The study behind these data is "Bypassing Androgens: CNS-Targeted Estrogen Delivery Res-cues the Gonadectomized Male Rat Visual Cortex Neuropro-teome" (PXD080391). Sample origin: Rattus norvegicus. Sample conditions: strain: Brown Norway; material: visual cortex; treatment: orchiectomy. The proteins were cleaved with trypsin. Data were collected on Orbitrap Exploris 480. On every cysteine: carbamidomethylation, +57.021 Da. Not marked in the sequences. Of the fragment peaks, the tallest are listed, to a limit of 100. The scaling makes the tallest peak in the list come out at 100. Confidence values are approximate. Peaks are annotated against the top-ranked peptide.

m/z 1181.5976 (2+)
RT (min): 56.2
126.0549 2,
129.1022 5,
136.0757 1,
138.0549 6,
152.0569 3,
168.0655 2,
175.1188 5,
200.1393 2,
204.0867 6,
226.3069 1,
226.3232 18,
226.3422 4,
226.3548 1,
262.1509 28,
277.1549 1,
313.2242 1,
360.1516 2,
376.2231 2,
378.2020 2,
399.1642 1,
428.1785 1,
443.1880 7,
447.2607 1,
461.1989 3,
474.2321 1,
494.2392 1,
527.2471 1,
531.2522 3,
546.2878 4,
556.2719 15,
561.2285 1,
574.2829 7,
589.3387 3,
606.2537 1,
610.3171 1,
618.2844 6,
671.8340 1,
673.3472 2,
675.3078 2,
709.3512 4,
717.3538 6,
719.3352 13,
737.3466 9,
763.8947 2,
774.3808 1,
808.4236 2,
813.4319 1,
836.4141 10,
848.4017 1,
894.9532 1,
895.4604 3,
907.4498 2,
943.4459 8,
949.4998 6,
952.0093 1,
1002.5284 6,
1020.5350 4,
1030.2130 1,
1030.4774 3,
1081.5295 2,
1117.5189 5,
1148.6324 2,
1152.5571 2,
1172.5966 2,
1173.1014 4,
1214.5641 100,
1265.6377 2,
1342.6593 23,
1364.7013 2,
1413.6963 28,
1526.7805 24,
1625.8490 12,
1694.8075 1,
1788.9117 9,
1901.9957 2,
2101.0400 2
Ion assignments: 175.1188: y1 +R, 262.1509: y2 +S, 474.2321: y4 +PD, 531.2522: y5 +G, 618.2844: y6 +S, 717.3538: y7 +V, 943.4459: y9 +PE, 1030.4774: y10 +S, 1117.5189: y11 +S, 1214.5641: y12 +P, 1342.6593: y13 +K, 671.8340: y13^2, 1413.6963: y14 +A, 1526.7805: y15 +L, 763.8947: y15^2, 1625.8490: y16 +V, 813.4319: y16^2, 1788.9117: y17 +Y, 894.9532: y17^2, 1901.9957: y18 +L, 360.1516: b5, 461.1989: b6 +T, 574.2829: b7 +L, 737.3466: b8 +Y, 836.4141: b9 +V, 949.4998: b10 +L, 1020.5350: b11 +A, 1148.6324: b12 +K, 2101.0400: b22, 443.1880: b6-H2O, 556.2719: b7-H2O, 719.3352: b8-H2O, 1002.5284: b11-H2O, 546.2878: a7, 709.3512: a8, 808.4236: a9, 1172.5966: p-H2O^2, 200.1393: internal AK, 277.1549: internal LY, 313.2242: internal LAK, 376.2231: internal LYV, 378.2020: internal TLY, 447.2607: internal YVLA, 136.0757: immonium Y, 1173.1014: p-H2O^2 13C
Potential peptides:
- SGGGTTLYVLAKPSSPEVSGPDSR: 99%
Error: -0.2 ppm
Share of listed intensity explained: 83%
Bond coverage: 17 of 23
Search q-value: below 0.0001
Order not shown by the fragments: S1-T5, P16-E17, P21-D22